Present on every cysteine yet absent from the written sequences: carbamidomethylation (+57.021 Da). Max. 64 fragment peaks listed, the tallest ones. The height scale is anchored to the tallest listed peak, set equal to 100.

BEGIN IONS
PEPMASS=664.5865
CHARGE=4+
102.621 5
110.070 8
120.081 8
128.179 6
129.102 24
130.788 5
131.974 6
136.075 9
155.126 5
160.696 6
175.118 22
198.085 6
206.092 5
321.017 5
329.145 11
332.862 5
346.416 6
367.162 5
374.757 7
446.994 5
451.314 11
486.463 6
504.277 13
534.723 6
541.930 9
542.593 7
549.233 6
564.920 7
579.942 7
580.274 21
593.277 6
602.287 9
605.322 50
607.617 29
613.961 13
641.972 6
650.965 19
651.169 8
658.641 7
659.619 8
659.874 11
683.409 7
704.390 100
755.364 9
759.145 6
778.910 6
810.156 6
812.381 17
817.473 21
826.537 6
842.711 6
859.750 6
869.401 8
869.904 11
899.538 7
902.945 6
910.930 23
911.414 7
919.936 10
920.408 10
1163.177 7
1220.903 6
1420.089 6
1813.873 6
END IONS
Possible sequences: {"KQVADGM(ox)AHIHASFNNTIVTITDR": "90%"}
PTMs: oxidation on M7 | Molecular formula: C113H183N35O37S | Monoisotopic mass: 2654.3235 Da | Precursor mass error: -2.5 ppm | Bonds covered: 8 of 23 | Measured neutral mass: 2654.317 Da
Fragment assignments: immonium H (110.070), b2-H2O++ (120.081), y1+ (175.118), y4+ (504.277), b15+++ (541.930), b16+++ (579.942), y5+ (605.322), y6+ (704.390), b14++ (755.364), b15++ (812.381), y7+ (817.473), b16++ (869.401), b16++ isotope (869.904), b17-H2O++ (910.930), b17-NH3++ (911.414), b17++ (919.936)

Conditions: Experimental condition: organism: Phaeodactylum tricornutum; material: cells. The proteins were cleaved with trypsin. The instrument was LTQ Orbitrap Velos.